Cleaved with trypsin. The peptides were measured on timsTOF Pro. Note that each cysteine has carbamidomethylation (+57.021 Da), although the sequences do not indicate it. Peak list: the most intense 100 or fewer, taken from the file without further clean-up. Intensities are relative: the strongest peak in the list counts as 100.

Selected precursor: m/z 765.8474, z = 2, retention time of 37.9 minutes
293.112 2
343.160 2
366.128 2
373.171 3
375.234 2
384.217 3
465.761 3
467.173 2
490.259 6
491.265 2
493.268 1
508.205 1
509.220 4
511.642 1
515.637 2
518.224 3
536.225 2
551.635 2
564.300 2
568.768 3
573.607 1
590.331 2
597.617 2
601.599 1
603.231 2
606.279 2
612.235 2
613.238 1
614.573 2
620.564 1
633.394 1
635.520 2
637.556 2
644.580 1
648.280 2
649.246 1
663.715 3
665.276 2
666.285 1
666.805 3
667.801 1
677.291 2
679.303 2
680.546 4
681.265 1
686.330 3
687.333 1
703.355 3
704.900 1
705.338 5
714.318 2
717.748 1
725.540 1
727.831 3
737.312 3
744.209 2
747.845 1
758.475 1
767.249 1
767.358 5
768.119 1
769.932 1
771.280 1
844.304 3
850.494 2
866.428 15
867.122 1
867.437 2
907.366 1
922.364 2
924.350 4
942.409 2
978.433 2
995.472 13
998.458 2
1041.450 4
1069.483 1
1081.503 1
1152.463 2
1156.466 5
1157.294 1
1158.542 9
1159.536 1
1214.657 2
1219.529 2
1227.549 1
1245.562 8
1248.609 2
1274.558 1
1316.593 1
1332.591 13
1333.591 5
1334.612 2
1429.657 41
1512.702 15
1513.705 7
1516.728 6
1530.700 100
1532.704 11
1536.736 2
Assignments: 373.171 (b4) | 375.234 (y3) | 467.173 (int SSYE) | 490.259 (y4) | 491.265 (y4+i) | 518.224 (b5-H2O) | 536.225 (b5) | 665.276 (b6) | 666.285 (b6+i) | 666.805 (y11^2) | 866.428 (y7) | 867.437 (y7+i) | 978.433 (y8-NH3) | 995.472 (y8) | 1041.450 (b9) | 1156.466 (b10) | 1158.542 (y9) | 1159.536 (y9+i) | 1227.549 (y10-H2O) | 1245.562 (y10) | 1332.591 (y11) | 1333.591 (y11+i) | 1429.657 (y12) | 1530.700 (prec)
Best hit: TPSSYEYNVDVTR [almost certain]
PTMs: none
Chemical formula: C66H99N17O25
Calculated mass: 1529.6998 Da
Mass error: -12.8 ppm
Share of listed intensity explained: 58%